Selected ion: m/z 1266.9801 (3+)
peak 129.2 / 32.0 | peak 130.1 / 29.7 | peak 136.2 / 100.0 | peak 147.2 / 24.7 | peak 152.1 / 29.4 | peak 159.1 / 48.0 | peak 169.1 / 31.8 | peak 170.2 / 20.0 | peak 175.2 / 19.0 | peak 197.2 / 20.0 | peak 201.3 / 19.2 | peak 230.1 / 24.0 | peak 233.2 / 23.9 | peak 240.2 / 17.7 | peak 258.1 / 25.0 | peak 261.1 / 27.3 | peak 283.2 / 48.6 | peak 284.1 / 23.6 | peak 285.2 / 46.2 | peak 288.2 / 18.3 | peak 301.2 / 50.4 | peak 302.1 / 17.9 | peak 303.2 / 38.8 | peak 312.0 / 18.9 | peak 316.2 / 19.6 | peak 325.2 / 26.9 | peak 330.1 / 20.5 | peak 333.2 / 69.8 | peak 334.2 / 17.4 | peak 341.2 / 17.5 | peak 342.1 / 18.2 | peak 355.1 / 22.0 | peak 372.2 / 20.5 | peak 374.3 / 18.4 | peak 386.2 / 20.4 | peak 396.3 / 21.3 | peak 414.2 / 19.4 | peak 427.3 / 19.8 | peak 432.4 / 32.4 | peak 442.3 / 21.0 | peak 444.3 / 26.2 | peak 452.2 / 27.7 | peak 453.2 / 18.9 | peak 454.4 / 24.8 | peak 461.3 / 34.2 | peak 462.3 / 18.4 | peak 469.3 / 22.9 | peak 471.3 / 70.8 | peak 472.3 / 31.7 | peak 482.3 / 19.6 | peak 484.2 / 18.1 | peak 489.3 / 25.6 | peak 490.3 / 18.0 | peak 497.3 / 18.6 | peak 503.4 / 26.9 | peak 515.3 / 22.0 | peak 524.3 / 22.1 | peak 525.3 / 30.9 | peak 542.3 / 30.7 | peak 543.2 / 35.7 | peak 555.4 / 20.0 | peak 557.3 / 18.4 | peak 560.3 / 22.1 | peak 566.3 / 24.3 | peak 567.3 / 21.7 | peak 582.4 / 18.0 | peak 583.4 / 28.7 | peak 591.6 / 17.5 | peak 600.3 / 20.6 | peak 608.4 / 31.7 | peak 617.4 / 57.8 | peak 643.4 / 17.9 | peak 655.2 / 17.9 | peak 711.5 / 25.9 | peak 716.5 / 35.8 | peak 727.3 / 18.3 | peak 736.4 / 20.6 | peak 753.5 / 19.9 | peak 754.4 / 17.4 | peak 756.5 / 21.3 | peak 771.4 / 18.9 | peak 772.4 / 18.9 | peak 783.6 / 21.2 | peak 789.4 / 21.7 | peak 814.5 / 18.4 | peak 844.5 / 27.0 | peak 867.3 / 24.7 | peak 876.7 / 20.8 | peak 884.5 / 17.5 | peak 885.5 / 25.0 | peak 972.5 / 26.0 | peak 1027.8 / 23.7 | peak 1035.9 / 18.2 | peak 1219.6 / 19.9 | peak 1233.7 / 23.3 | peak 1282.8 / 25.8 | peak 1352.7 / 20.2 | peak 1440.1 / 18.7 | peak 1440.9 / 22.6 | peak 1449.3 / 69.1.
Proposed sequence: TSNWAQTLPPEQRPTFTQVASLAETAQQVNAVWK with an M+1 precursor (long shot, 10%); else TSNWAQTLPPEQRPTFTQ[Deamidated]VASLAETAQQVNAVWK (long shot, 10%); else TSNWAQTLPPEQ[Deamidated]RPTFTQVASLAETAQQVNAVWK (long shot, 5%); else TSNWAQTLPPEQRPTFTQVASLAETAQ[Deamidated]QVNAVWK (long shot, 5%); else none of these (likely, 70%)
Marked peaks under the best match: 147.2 y1, 333.2 y2, 432.4 y3, 503.4 y4, 617.4 y5, 716.5 y6, 844.5 y7, 303.2 b3, 489.3 b4, 560.3 b5, 789.4 b7, 129.2 y1-H2O, 316.2 y2-NH3, 600.3 y5-NH3, 285.2 b3-H2O, 471.3 b4-H2O, 542.3 b5-H2O, 771.4 b7-H2O, 884.5 b8-H2O, 885.5 b8-NH3, 461.3 a4, 972.5 y8 or y18++, 159.1 Imm-W

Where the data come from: Species sampled: Escherichia coli. Clinical Escherichia coli and Klebsiella pneumoniae isolates were profiled by whole genome sequencing, broth microdilution susceptibility testing and shotgun proteomics to see which antimicrobial resistance proteins can be detected by LC-MS/MS and explain resistance to beta-lactams, aminoglycosides and fluoroquinolones. Protein abundances, including porins, were compared between resistant and susceptible isolates. Experimental condition: material: cell pellet; medium: Mueller-Hinton II broth; time: overnight culture. Protein digestion was performed with trypsin. The fragmentation method was HCD, and the measurements were made on Orbitrap Fusion Lumos. Fragment masses are of low resolution, good to about 0.5 m/z.